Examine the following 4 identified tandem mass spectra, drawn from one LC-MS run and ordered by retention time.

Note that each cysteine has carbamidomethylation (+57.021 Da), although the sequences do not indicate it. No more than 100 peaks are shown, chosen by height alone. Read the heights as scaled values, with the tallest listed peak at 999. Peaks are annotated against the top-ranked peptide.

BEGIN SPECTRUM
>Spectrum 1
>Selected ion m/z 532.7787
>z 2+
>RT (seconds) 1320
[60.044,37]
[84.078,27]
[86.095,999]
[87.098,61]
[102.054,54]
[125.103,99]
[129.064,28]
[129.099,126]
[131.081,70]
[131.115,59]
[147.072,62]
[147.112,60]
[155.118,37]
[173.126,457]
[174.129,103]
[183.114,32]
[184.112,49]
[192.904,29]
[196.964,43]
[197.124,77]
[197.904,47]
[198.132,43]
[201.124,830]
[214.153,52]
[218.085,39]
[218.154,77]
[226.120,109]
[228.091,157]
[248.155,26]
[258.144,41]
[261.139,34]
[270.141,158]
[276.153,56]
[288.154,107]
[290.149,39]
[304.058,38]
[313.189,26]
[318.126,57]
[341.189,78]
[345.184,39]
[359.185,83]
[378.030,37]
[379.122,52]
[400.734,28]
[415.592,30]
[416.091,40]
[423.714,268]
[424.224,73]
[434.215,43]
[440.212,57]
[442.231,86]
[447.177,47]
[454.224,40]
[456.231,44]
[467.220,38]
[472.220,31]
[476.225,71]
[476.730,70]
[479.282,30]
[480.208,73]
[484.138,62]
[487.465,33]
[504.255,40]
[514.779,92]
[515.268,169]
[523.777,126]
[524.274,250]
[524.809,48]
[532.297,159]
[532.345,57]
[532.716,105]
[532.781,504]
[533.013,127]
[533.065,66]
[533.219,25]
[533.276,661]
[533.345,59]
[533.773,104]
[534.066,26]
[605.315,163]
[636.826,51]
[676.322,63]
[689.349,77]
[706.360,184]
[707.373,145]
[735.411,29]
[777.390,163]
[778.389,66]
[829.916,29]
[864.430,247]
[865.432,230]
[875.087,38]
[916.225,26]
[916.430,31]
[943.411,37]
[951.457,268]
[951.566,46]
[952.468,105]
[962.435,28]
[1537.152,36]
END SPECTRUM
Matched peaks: 60.044 [immonium S]; 86.095 [immonium L/I]; 87.098 [immonium L/I iso1]; 102.054 [immonium E]; 147.112 [y1]; 173.126 [a2]; 174.129 [a2 iso1]; 183.114 [b2-H2O]; 201.124 [b2]; 258.144 [y2-H2O]; 270.141 [b3-H2O]; 276.153 [y2]; 288.154 [b3]; 318.126 [internal TTD]; 359.185 [b4]; 423.714 [y8-H2O++]; 442.231 [b5-H2O]; 467.220 [y9-H2O++]; 476.225 [y9++]; 476.730 [y9++ iso1]; 504.255 [y4]; 523.777 [parent-H2O++]; 605.315 [y5]; 676.322 [b7]; 689.349 [y6-NH3]; 706.360 [y6]; 777.390 [y7]; 778.389 [y7 iso1]; 864.430 [y8]; 865.432 [y8 iso1]; 951.457 [y9]; 952.468 [y9 iso1]
Best hit: LSSATTDLEK (99%)
Measured neutral mass: 1063.543 Da

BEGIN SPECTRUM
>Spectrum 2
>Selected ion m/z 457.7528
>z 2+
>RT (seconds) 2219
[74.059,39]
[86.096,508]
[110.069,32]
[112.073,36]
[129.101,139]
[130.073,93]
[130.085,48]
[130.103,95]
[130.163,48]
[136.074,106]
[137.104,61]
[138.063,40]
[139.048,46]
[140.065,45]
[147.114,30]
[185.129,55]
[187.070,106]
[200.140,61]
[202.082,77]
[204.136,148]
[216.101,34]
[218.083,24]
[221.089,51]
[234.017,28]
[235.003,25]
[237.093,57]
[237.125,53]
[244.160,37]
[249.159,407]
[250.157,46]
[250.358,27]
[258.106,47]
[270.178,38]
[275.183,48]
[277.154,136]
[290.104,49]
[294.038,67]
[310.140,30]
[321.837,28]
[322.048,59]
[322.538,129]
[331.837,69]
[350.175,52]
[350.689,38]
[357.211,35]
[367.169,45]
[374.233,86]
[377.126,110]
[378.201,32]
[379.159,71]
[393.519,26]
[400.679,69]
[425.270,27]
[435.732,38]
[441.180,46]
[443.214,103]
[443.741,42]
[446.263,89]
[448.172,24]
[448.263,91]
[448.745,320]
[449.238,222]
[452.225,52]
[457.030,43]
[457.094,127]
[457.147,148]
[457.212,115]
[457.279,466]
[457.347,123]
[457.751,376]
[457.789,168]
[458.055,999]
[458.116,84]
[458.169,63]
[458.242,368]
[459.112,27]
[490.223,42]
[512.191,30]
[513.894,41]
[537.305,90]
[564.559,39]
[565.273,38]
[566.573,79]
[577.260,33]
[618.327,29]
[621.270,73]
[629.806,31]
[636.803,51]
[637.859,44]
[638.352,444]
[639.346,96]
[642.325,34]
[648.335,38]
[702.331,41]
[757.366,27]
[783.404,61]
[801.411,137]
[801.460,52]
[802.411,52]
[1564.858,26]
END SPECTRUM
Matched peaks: 74.059 [immonium T]; 86.096 [immonium L/I]; 129.101 [y1-H2O]; 130.085 [y1-NH3]; 136.074 [immonium Y]; 147.114 [y1]; 249.159 [a2]; 277.154 [b2]; 357.211 [y3-NH3]; 374.233 [y3]; 378.201 [b3]; 379.159 [internal TYN]; 448.745 [parent-H2O++]; 449.238 [parent-NH3++]; 457.751 [parent++]; 537.305 [y4]; 638.352 [y5]; 783.404 [y6-H2O]; 801.411 [y6]; 802.411 [y6 iso1]
Best hit: LYTYNLK (98%)
Measured neutral mass: 913.491 Da

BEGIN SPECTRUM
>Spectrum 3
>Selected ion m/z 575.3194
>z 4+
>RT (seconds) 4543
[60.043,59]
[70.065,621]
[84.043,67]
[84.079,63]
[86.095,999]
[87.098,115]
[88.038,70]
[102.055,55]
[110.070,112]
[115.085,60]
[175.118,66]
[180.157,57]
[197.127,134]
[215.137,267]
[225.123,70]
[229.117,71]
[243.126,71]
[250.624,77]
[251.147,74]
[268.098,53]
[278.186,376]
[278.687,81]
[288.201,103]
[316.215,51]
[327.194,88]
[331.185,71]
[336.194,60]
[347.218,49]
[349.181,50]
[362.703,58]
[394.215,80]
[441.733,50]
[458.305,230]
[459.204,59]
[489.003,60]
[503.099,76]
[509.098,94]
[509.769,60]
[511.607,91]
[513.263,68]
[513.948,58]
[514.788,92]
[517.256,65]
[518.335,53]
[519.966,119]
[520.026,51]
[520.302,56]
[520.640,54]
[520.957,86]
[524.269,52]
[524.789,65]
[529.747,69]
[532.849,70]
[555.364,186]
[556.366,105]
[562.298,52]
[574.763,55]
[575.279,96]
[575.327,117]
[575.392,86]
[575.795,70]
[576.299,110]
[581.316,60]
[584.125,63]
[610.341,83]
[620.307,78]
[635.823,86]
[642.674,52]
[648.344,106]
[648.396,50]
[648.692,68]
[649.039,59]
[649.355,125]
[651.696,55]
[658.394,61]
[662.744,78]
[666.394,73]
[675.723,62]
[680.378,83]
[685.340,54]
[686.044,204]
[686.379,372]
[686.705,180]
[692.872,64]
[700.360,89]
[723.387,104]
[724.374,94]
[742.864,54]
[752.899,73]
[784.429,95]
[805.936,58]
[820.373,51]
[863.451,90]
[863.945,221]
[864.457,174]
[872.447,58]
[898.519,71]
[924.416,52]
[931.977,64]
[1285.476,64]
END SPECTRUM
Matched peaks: 70.065 [immonium P]; 84.043 [immonium E-H2O]; 86.095 [immonium L/I]; 87.098 [immonium L/I iso1]; 88.038 [immonium D]; 102.055 [a1]; 110.070 [immonium H]; 175.118 [y1]; 215.137 [a2]; 225.123 [b2-H2O]; 229.117 [internal ID]; 251.147 [internal HI]; 278.186 [y5++]; 278.687 [y5++ iso1]; 288.201 [y2]; 458.305 [y4]; 514.788 [y18++++]; 519.966 [y14+++]; 520.302 [y14+++ iso1]; 520.640 [y14+++ iso2]; 555.364 [y5]; 556.366 [y5 iso1]; 635.823 [b11-H2O++]; 648.344 [y17+++]; 666.394 [y12++]; 686.044 [y18+++]; 686.379 [y18+++ iso1]; 692.872 [b12-NH3++]; 723.387 [b6-H2O]; 724.374 [b6-NH3]; 784.429 [y7]; 805.936 [b14-H2O++]; 863.451 [b15-H2O++]; 863.945 [b15-NH3++]; 872.447 [b15++]
Best hit: EIIDRNPELAHILNDPGILR (90%)
Measured neutral mass: 2297.248 Da

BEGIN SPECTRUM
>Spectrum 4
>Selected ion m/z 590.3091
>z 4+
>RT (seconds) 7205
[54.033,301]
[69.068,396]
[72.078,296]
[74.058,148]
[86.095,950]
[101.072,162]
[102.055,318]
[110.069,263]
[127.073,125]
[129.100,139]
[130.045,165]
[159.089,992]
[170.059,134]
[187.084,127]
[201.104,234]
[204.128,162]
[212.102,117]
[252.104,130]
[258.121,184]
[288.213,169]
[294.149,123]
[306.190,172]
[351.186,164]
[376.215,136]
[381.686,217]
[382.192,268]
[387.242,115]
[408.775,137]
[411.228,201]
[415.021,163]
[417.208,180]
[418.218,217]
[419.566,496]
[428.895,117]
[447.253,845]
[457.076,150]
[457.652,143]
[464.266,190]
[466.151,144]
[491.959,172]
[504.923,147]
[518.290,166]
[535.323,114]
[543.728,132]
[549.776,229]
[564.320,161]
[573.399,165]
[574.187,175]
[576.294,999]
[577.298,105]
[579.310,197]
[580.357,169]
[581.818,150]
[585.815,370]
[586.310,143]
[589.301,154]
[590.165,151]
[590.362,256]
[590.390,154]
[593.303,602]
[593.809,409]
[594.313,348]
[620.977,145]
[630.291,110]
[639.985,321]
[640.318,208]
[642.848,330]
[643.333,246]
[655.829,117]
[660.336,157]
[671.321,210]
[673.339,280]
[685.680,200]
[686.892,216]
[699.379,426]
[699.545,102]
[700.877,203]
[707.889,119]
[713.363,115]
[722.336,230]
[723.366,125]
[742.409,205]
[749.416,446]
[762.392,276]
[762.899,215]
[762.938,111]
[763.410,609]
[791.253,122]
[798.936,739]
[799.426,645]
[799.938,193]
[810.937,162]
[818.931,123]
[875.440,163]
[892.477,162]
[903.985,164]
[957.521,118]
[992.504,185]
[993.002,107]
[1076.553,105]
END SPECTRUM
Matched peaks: 72.078 [immonium V]; 86.095 [immonium L/I]; 101.072 [immonium Q]; 102.055 [immonium E]; 110.069 [immonium H]; 159.089 [immonium W]; 258.121 [internal AW]; 376.215 [y4]; 381.686 [y7++]; 417.208 [y8++]; 418.218 [b8++]; 428.895 [b12+++]; 447.253 [y5]; 464.266 [b5]; 576.294 [y6]; 577.298 [y6 iso1]; 585.815 [parent-H2O++++]; 593.303 [b6]; 642.848 [b12++]; 699.379 [b13++]; 722.336 [b7]; 762.392 [y7]; 763.410 [b14++]; 798.936 [b15++]; 818.931 [y15++]
Best hit: HGVGIEEIVNHVLQAWEAATGK (99%)
Measured neutral mass: 2357.207 Da

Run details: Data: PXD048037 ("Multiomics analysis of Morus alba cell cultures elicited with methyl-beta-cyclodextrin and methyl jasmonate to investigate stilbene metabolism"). Species: Morus alba. Recorded for this sample: material: suspension culture cells; extract: total protein, phenol extraction, tryptic digest; treatment: control (unelicited); time: 24 h. Protein cleavage by trypsin. The fragmentation method was CID, and the measurements were made on 6550 iFunnel Q-TOF LC/MS.